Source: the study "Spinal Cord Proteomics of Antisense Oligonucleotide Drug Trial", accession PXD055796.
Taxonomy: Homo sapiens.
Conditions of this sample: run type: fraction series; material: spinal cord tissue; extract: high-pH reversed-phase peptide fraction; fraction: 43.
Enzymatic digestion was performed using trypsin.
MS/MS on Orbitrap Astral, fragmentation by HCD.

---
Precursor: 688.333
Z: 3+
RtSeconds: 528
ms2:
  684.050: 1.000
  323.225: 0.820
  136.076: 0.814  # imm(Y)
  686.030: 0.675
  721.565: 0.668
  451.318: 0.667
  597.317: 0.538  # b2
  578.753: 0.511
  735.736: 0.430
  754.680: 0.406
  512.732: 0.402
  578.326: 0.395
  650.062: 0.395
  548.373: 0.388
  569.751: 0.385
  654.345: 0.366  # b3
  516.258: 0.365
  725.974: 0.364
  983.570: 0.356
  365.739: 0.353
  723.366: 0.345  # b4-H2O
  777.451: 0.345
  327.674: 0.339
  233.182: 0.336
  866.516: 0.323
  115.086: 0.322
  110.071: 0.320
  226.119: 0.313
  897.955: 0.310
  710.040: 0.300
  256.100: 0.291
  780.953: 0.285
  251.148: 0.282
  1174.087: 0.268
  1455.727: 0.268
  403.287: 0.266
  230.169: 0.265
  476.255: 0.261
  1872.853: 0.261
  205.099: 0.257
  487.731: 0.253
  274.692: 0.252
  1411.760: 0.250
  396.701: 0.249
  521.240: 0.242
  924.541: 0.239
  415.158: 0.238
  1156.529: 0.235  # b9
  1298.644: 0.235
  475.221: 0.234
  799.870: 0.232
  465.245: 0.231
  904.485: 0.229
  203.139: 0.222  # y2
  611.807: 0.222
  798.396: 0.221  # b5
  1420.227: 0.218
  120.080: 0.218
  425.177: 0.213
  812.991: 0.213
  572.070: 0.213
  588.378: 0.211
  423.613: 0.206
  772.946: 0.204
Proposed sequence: [+304.2071]-YEGSGEDGGAAAQSLYIA
Chance of being right: 80%